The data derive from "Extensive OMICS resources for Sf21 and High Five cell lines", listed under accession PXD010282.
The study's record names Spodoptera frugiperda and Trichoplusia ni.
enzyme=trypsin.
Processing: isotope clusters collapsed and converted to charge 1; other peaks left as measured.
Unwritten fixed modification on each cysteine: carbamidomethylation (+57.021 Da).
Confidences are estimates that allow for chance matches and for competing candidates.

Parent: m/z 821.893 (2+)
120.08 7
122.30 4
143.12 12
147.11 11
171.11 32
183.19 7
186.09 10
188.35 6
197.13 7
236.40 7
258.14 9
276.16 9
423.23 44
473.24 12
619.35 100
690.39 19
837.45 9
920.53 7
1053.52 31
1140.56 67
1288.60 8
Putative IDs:
  AVGQM[Oxidation]STDFAPVFEK 99%
Molecular formula: C73H111N17O24S
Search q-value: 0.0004
Neutral mass: 1641.771 Da
Peaks accounted for: 120.08 (Imm-F) | 143.12 (a2) | 147.11 (y1) | 171.11 (b2) | 186.09 (internal GQ) | 197.13 (internal PV) | 258.14 (y2-H2O) | 276.16 (y2) | 423.23 (y3) | 473.24 (internal PVFE) | 619.35 (y5) | 690.39 (y6) | 837.45 (y7) | 1053.52 (y9) | 1140.56 (y10)